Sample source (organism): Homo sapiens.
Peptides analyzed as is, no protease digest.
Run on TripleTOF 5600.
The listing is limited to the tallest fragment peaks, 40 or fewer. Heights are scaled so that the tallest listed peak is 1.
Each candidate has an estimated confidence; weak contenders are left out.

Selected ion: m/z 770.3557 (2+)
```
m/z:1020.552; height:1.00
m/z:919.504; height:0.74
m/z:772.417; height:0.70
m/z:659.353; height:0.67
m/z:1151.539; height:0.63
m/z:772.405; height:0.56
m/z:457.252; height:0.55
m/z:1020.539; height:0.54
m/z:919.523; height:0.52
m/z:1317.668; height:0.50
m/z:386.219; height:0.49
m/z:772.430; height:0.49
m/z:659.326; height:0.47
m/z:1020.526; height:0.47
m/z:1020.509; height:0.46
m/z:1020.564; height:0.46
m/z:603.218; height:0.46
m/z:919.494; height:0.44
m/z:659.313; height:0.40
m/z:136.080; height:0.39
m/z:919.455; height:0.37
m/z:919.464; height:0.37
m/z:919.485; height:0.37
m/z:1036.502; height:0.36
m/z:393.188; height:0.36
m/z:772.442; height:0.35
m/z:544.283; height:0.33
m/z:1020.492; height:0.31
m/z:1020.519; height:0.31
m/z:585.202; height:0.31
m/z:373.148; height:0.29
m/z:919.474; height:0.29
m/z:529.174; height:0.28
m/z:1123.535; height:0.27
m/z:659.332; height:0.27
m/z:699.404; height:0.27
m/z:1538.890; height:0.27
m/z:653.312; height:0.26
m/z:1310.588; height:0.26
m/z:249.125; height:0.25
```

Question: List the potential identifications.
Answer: GESDMTFICVARNP
Assignment confidence: 0.99

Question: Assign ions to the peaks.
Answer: 386.219 = y3+, 457.252 = y4+, 603.218 = b6-H2O+, 659.332 = y6+, 772.417 = y7+, 919.485 = y8+, 1020.526 = y9+, 1310.588 = b12+